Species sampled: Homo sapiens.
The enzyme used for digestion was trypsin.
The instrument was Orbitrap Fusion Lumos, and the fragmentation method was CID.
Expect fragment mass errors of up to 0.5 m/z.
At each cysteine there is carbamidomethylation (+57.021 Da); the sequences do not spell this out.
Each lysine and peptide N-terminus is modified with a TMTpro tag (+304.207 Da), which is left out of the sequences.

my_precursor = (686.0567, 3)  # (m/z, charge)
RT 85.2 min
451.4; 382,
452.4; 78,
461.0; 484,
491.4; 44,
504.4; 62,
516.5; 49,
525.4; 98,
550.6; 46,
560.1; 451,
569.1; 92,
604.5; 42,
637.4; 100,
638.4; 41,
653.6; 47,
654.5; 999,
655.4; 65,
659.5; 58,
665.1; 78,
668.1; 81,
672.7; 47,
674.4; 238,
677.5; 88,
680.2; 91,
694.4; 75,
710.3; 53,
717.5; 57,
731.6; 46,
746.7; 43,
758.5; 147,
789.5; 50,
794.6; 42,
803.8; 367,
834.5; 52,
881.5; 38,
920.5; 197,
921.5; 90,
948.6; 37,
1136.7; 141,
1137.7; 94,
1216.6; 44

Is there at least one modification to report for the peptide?
No.

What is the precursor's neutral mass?
Computed: 2055.148 Da. Method: (m/z − 1.00728) × 3.

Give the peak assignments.
y1: 451.4
y2: 637.4
y3: 694.4
y5: 920.5
y5^2: 461.0
y6^2: 504.4
y9^2: 668.1
b5: 834.5
b6: 948.6
b7^2: 525.4
b8: 1136.7
b8^2: 569.1
b12^2: 803.8
y3-NH3: 677.5
y9-H2O^2: 659.5
b7-H2O^2: 516.5
b8-H2O^2: 560.1
b9-NH3: 1216.6
b12-H2O^2: 794.6
p-H2O^3: 680.2
y1+i: 452.4
y2+i: 638.4
y5+i: 921.5
b8+i: 1137.7

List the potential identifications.
TTTLLNTSPEGWK [high]

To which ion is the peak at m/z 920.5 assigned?
The peak at m/z 920.5 is the ion y5, which here means the last 5 residues (PEGWK), charge 1+.